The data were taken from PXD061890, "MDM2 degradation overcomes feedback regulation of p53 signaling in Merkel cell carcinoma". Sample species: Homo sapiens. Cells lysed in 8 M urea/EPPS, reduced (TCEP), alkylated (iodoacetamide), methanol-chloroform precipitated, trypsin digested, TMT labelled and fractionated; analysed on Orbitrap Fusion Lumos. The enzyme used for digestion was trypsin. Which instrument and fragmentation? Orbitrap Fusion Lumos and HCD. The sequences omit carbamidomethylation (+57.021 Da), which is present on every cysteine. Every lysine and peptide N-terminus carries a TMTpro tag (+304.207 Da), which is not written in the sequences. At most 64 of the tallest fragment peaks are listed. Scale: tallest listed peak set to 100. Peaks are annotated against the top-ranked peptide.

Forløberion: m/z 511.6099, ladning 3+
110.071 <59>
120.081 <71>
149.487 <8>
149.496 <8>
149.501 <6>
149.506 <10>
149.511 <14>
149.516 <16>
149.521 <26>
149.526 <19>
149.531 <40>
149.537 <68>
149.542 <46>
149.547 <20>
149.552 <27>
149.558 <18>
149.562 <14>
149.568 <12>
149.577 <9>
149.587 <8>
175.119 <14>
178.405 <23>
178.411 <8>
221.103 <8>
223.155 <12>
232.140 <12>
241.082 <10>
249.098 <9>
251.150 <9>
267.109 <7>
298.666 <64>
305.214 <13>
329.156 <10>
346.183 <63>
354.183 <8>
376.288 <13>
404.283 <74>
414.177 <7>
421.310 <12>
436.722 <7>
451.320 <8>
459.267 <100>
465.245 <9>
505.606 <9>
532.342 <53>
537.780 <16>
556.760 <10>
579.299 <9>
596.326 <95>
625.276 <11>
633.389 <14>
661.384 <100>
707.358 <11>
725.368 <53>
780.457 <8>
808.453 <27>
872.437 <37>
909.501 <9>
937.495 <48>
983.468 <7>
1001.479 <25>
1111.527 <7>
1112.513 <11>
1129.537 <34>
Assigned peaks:
ion	m/z
imm H	110.07
imm F	120.08
y1	175.12
int. HI-28	223.16
y2	232.14
int. EH-18	249.10
int. HI	251.15
int. EH	267.11
y5^2+	298.67
tag ion	305.21
y3-17	329.16
y3	346.18
y6-18^2+	354.18
a1	376.29
b1	404.28
int. FEH	414.18
y7^2+	436.72
y4	459.27
prec-18^3+	505.61
b2	532.34
b6^2+	537.78
y9-17^2+	556.76
y5-17	579.30
y5	596.33
a3	633.39
b3	661.38
y6-18	707.36
y6	725.37
a4	780.46
b4	808.45
y7	872.44
a5	909.50
b5	937.50
y8-18	983.47
y8	1001.48
y9-18	1111.53
y9-17	1112.51
y9	1129.54
Match: VQEFEHINGR (0.99)
PTMs: only the fixed ones | Share of listed intensity explained: 71% | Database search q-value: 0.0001 | From protein: Chromodomain-helicase-DNA-binding protein 3 (CHD3, Q12873) | Position in protein: 1502-1511 | Observed mass: 1531.808 Da | Order not shown by the fragments: none